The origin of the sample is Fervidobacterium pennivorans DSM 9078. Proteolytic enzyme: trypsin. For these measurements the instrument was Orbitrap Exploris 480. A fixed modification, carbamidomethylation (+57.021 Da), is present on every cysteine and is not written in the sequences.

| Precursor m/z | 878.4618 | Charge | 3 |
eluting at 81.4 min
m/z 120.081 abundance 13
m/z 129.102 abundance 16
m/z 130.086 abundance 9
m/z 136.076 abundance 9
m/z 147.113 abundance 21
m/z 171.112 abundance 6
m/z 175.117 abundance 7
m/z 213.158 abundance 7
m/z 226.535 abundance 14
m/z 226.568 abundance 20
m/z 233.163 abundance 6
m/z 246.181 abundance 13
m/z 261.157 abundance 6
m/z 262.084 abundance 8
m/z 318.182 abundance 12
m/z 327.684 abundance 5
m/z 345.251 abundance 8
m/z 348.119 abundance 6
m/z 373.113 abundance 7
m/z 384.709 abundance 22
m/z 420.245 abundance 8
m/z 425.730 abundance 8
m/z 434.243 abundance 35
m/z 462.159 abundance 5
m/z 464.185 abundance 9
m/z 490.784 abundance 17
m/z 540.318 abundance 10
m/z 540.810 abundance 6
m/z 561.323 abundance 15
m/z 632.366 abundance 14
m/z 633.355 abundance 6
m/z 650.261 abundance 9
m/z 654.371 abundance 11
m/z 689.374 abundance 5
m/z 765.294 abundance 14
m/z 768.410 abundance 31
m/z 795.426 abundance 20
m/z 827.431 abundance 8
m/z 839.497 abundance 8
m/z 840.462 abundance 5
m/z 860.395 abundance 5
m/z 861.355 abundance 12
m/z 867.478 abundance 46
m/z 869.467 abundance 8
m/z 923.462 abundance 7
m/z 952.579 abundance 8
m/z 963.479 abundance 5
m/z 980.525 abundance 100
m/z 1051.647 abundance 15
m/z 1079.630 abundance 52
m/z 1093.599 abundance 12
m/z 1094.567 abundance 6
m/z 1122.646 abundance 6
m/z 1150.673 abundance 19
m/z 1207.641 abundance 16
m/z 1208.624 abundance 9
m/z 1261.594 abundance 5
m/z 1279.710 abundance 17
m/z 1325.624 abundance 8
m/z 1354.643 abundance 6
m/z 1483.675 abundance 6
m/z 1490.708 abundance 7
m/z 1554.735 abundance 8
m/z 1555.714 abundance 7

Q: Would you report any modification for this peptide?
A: Yes. Mods: oxidation on M13.

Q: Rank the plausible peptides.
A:
* RLANAQNVLVAEM[Oxidation]NLGQYASEVVK	secure

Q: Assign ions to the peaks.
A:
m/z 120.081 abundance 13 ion n/a
m/z 129.102 abundance 16 ion y1-H2O+
m/z 130.086 abundance 9 ion y1-NH3+
m/z 136.076 abundance 9 ion imm Y
m/z 147.113 abundance 21 ion y1+
m/z 171.112 abundance 6 ion internal VA
m/z 175.117 abundance 7 ion n/a
m/z 213.158 abundance 7 ion internal VL
m/z 226.535 abundance 14 ion n/a
m/z 226.568 abundance 20 ion n/a
m/z 233.163 abundance 6 ion n/a
m/z 246.181 abundance 13 ion y2+
m/z 261.157 abundance 6 ion n/a
m/z 262.084 abundance 8 ion internal M[Oxidation]N
m/z 318.182 abundance 12 ion n/a
m/z 327.684 abundance 5 ion b6++
m/z 345.251 abundance 8 ion y3+
m/z 348.119 abundance 6 ion internal AEM[Oxidation]
m/z 373.113 abundance 7 ion n/a
m/z 384.709 abundance 22 ion b7++
m/z 420.245 abundance 8 ion n/a
m/z 425.730 abundance 8 ion b8-NH3++
m/z 434.243 abundance 35 ion b8++
m/z 462.159 abundance 5 ion n/a
m/z 464.185 abundance 9 ion n/a
m/z 490.784 abundance 17 ion b9++
m/z 540.318 abundance 10 ion b10++
m/z 540.810 abundance 6 ion n/a
m/z 561.323 abundance 15 ion y5+
m/z 632.366 abundance 14 ion y6+
m/z 633.355 abundance 6 ion n/a
m/z 650.261 abundance 9 ion n/a
m/z 654.371 abundance 11 ion b6+
m/z 689.374 abundance 5 ion n/a
m/z 765.294 abundance 14 ion n/a
m/z 768.410 abundance 31 ion b7+
m/z 795.426 abundance 20 ion y7+
m/z 827.431 abundance 8 ion b15++
m/z 839.497 abundance 8 ion n/a
m/z 840.462 abundance 5 ion n/a
m/z 860.395 abundance 5 ion n/a
m/z 861.355 abundance 12 ion n/a
m/z 867.478 abundance 46 ion b8+
m/z 869.467 abundance 8 ion n/a
m/z 923.462 abundance 7 ion n/a
m/z 952.579 abundance 8 ion n/a
m/z 963.479 abundance 5 ion y9-NH3+
m/z 980.525 abundance 100 ion n/a
m/z 1051.647 abundance 15 ion n/a
m/z 1079.630 abundance 52 ion b10+
m/z 1093.599 abundance 12 ion y10+
m/z 1094.567 abundance 6 ion n/a
m/z 1122.646 abundance 6 ion n/a
m/z 1150.673 abundance 19 ion b11+
m/z 1207.641 abundance 16 ion y11+
m/z 1208.624 abundance 9 ion n/a
m/z 1261.594 abundance 5 ion n/a
m/z 1279.710 abundance 17 ion b12+
m/z 1325.624 abundance 8 ion n/a
m/z 1354.643 abundance 6 ion y12+
m/z 1483.675 abundance 6 ion n/a
m/z 1490.708 abundance 7 ion n/a
m/z 1554.735 abundance 8 ion y14+
m/z 1555.714 abundance 7 ion n/a